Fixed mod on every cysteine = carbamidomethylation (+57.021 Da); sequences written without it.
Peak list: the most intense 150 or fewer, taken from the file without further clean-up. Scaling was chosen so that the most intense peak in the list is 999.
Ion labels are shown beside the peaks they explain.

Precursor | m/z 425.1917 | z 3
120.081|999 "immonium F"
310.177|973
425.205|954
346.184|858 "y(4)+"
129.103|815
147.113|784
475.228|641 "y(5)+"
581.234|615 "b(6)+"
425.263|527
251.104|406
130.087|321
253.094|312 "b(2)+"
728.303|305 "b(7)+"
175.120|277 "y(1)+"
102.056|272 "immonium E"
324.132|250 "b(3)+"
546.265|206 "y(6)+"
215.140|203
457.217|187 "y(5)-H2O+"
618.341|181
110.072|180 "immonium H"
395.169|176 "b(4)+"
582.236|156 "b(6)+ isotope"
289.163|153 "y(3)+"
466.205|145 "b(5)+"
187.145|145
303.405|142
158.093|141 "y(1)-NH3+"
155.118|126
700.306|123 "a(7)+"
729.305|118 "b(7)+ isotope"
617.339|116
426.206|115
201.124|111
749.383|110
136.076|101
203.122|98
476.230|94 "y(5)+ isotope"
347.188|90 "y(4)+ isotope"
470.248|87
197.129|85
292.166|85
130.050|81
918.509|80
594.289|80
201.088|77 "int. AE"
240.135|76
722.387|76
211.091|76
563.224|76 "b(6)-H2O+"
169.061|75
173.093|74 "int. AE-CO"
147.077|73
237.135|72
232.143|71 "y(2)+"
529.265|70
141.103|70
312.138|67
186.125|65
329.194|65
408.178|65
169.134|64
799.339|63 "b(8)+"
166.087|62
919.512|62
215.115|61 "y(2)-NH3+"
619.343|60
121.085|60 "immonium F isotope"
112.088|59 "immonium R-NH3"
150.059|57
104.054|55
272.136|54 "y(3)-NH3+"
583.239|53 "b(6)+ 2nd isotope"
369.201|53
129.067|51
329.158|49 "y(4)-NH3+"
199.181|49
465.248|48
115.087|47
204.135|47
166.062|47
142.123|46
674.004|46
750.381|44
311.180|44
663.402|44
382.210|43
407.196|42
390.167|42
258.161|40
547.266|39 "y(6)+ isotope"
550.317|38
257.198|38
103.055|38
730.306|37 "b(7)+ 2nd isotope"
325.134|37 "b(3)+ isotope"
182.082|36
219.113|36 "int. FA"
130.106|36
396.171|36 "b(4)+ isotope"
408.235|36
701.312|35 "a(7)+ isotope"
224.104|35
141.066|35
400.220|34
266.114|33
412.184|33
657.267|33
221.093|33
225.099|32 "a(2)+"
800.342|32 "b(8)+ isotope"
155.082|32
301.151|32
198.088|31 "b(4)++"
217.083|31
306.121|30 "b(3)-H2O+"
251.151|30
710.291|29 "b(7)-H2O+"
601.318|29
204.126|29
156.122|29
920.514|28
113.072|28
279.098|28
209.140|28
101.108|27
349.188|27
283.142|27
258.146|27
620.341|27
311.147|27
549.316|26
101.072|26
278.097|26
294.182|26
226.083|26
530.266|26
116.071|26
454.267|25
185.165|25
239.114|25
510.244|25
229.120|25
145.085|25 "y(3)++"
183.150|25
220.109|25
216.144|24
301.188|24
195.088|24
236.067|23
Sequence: DHAAADFAEGGGR (99%)
Modified residues: none
Error: +3.9 ppm
Matched intensity: 42%
Bond coverage: 11 of 12
Species: Drosophila melanogaster
Cleavage: one end was not made by the enzyme
Residues whose order the peaks leave open: D1-H2

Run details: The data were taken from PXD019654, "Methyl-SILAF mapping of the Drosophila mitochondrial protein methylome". Taxonomy: Drosophila melanogaster. The protease used was trypsin. Fragmentation was carried out by HCD.